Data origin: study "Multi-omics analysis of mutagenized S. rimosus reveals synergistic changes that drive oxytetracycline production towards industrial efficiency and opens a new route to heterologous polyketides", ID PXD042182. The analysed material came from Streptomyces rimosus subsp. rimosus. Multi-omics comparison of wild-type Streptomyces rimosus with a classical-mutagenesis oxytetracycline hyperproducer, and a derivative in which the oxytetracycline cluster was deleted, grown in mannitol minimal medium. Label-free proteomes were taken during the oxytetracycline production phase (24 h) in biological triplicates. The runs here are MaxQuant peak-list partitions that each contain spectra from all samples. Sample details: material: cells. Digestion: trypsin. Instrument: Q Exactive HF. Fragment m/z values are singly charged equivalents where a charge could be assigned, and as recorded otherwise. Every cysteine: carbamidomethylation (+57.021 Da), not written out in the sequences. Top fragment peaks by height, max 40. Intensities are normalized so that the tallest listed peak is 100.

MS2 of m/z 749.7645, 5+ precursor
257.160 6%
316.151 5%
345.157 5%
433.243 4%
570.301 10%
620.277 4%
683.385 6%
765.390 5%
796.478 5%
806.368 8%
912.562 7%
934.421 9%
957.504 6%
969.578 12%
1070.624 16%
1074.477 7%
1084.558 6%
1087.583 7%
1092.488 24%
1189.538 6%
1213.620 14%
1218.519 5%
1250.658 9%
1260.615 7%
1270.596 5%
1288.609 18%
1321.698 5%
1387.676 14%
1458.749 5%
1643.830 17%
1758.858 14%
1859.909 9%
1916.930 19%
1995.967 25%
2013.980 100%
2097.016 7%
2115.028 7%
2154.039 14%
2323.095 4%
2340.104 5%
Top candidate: DGNPVHWQTGPVVWGTPGTN[Deamidated]GQHAYYQLLHQGTK
Assignment confidence: secure
Error: -0.2 ppm; Matched intensity: 80%; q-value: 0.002; From protein: Glucose-6-phosphate isomerase (pgi, A0ABY3Z9F7); Protein positions: 367-400; Neutral mass: 3743.786 Da
Identified fragments: 345.157 int WGT; 433.243 y4; 570.301 y5; 620.277 b6; 683.385 y6; 806.368 b7; 934.421 b8; 1074.477 b10-H2O; 1087.583 y9; 1092.488 b10; 1189.538 b11; 1250.658 y10; 1260.615 a12; 1270.596 b12-H2O; 1288.609 b12; 1321.698 y11; 1387.676 b13; 1458.749 y12; 1643.830 y14; 1758.858 y15; 1859.909 y16; 1916.930 y17; 1995.967 y18-H2O; 2013.980 y18; 2097.016 y19-H2O; 2115.028 y19; 2154.039 y20-H2O; 2340.104 y21-H2O